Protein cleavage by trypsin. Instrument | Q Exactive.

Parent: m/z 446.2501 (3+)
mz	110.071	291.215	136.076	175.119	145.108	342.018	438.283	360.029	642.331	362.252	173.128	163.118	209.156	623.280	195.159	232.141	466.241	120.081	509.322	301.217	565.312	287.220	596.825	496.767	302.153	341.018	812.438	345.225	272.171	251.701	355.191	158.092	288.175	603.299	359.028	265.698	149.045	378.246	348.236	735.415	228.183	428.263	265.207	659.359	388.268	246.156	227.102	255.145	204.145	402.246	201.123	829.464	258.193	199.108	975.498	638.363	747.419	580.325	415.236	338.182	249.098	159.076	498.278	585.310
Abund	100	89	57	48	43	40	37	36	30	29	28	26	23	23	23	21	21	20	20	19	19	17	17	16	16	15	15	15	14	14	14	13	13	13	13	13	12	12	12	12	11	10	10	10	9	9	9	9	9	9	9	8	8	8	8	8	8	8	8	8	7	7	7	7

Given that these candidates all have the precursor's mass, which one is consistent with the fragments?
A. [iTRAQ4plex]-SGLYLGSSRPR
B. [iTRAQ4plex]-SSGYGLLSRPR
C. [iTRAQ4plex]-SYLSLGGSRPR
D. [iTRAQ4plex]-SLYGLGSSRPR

D ([iTRAQ4plex]-SLYGLGSSRPR).

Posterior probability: 90%
Fragment ions: 136.076 imm. Y; 145.108 cleaved tag; 158.092 y1-NH3+; 175.119 y1+; 204.145 a1+; 232.141 b1+; 255.145 y2-NH3+; 272.171 y2+; 345.225 b2+; 415.236 y8++; 496.767 y9++; 498.278 y4-NH3+; 565.312 b4+; 585.310 y5-NH3+; 642.331 y6-NH3+; 659.359 y6+; 735.415 b6+; 812.438 y8-NH3+; 829.464 y8+; 975.498 y9-NH3+